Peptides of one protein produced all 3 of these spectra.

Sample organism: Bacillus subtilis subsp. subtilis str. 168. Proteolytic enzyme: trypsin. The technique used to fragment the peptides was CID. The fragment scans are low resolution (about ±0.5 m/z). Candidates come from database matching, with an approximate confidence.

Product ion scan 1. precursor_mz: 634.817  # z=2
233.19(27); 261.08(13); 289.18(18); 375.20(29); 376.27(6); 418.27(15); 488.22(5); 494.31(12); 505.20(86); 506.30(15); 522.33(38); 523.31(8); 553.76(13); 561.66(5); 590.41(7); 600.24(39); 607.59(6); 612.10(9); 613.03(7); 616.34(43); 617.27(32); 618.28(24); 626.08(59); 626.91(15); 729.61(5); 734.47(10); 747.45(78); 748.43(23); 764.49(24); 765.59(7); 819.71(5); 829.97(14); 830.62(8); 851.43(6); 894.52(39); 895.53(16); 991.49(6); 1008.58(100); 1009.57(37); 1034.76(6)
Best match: FINFLESENR, 99%
Fragment matches:
233.19(27) [a2]; 261.08(13) [b2]; 289.18(18) [y2]; 375.20(29) [b3]; 376.27(6) [b3 isotope]; 418.27(15) [y3]; 488.22(5) [y4-NH3]; 494.31(12) [a4]; 505.20(86) [y4]; 506.30(15) [y4 isotope]; 522.33(38) [b4]; 523.31(8) [b4 isotope]; 553.76(13) [?]; 561.66(5) [?]; 590.41(7) [?]; 600.24(39) [?]; 607.59(6) [?]; 612.10(9) [?]; 613.03(7) [?]; 616.34(43) [?]; 617.27(32) [?]; 618.28(24) [?]; 626.08(59) [p-H2O^2]; 626.91(15) [?]; 729.61(5) [?]; 734.47(10) [?]; 747.45(78) [y6]; 748.43(23) [y6 isotope]; 764.49(24) [b6]; 765.59(7) [b6 isotope]; 819.71(5) [?]; 829.97(14) [?]; 830.62(8) [?]; 851.43(6) [b7]; 894.52(39) [y7]; 895.53(16) [y7 isotope]; 991.49(6) [y8-NH3]; 1008.58(100) [y8]; 1009.57(37) [y8 isotope]; 1034.76(6) [?]

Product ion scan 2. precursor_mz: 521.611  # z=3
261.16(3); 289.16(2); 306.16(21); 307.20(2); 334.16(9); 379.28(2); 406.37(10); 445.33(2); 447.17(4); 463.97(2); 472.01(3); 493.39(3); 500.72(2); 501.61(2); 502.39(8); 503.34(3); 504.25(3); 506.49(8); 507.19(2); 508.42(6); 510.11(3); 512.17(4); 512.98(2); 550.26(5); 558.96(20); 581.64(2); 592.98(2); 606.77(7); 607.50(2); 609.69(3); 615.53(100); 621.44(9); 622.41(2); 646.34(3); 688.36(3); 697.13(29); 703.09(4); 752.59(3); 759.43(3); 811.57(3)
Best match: [Carbamidomethyl]-LYILNHMLEGFR, 85%
Fragment matches:
261.16(3) [?]; 289.16(2) [?]; 306.16(21) [a2]; 307.20(2) [?]; 334.16(9) [b2]; 379.28(2) [y3]; 406.37(10) [b6^2]; 445.33(2) [y7^2]; 447.17(4) [?]; 463.97(2) [?]; 472.01(3) [b7^2]; 493.39(3) [?]; 500.72(2) [?]; 501.61(2) [?]; 502.39(8) [y8^2]; 503.34(3) [?]; 504.25(3) [?]; 506.49(8) [?]; 507.19(2) [?]; 508.42(6) [y4]; 510.11(3) [?]; 512.17(4) [?]; 512.98(2) [?]; 550.26(5) [?]; 558.96(20) [y9^2]; 581.64(2) [?]; 592.98(2) [b9^2]; 606.77(7) [?]; 607.50(2) [?]; 609.69(3) [?]; 615.53(100) [y10^2]; 621.44(9) [y5]; 622.41(2) [y5 isotope]; 646.34(3) [?]; 688.36(3) [?]; 697.13(29) [y11^2]; 703.09(4) [?]; 752.59(3) [y6]; 759.43(3) [?]; 811.57(3) [b6]

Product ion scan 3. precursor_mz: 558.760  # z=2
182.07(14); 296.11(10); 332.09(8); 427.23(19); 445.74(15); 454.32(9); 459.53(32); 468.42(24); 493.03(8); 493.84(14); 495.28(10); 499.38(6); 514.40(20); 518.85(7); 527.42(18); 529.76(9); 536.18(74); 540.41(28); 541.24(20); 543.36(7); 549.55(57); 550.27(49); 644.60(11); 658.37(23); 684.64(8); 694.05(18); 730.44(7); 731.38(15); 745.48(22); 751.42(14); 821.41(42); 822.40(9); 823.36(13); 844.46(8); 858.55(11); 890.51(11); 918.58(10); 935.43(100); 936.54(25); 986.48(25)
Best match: IPHFYYNY, 95%
Fragment matches:
182.07(14) [y1]; 296.11(10) [y2]; 332.09(8) [?]; 427.23(19) [?]; 445.74(15) [?]; 454.32(9) [?]; 459.53(32) [?]; 468.42(24) [b7^2]; 493.03(8) [?]; 493.84(14) [?]; 495.28(10) [b4]; 499.38(6) [?]; 514.40(20) [?]; 518.85(7) [?]; 527.42(18) [?]; 529.76(9) [?]; 536.18(74) [?]; 540.41(28) [?]; 541.24(20) [?]; 543.36(7) [?]; 549.55(57) [p-H2O^2]; 550.27(49) [?]; 644.60(11) [?]; 658.37(23) [b5]; 684.64(8) [?]; 694.05(18) [?]; 730.44(7) [?]; 731.38(15) [?]; 745.48(22) [?]; 751.42(14) [?]; 821.41(42) [b6]; 822.40(9) [b6 isotope]; 823.36(13) [?]; 844.46(8) [?]; 858.55(11) [?]; 890.51(11) [?]; 918.58(10) [?]; 935.43(100) [b7]; 936.54(25) [b7 isotope]; 986.48(25) [y7-NH3]

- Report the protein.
  Oligopeptidase PepF (pepF, O31605).

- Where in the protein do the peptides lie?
  FINFLESENR (268-277), LYILNHMLEGFR (509-520), IPHFYYNY (580-587).

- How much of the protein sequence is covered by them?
  In residues: 30 of 670, or 4%.